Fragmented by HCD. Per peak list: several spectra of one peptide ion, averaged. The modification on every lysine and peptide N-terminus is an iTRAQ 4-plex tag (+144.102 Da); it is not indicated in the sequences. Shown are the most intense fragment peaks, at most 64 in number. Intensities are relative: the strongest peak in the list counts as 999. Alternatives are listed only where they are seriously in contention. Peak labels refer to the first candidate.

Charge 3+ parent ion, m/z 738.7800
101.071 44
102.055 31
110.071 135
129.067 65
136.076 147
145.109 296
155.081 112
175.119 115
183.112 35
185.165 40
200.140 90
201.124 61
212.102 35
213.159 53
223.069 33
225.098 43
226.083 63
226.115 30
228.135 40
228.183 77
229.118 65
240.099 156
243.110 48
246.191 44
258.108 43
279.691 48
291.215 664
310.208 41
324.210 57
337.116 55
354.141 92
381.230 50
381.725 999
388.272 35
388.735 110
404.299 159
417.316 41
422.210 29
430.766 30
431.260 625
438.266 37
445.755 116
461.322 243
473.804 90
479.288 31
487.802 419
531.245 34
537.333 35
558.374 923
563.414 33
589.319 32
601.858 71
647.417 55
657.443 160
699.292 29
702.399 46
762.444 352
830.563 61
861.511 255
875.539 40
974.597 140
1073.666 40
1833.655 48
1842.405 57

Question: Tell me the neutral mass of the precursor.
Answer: The neutral mass is 2213.318 Da, from (m/z − 1.00728) × 3.

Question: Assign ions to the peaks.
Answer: 291.215: y1, 404.299: y2, 461.322: y3, 558.374: y4, 279.691: y4++, 657.443: y5, 647.417: b3, 324.210: b3++, 762.444: b4, 381.725: b4++, 861.511: b5, 431.260: b5++, 974.597: b6, 487.802: b6++, 1073.666: b7, 537.333: b7++, 601.858: b8++, 479.288: b6-NH3++, 155.081: PG internal, 185.165: VL-CO internal, 200.140: NI-CO internal, 201.124: VE-CO internal, 213.159: VL internal, 228.135: NI internal, 229.118: VE internal, 240.099: EQ-H2O internal, 243.110: QN internal, 258.108: EQ internal, 310.208: IVP internal, 101.071: Q immonium, 102.055: E immonium, 145.109: cleaved tag

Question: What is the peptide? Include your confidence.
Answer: KMVDVLVEQNIVPGIK
Posterior probability: 0.99
Other contenders: n/a

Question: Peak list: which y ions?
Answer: y1, y2, y3, y4 and y5.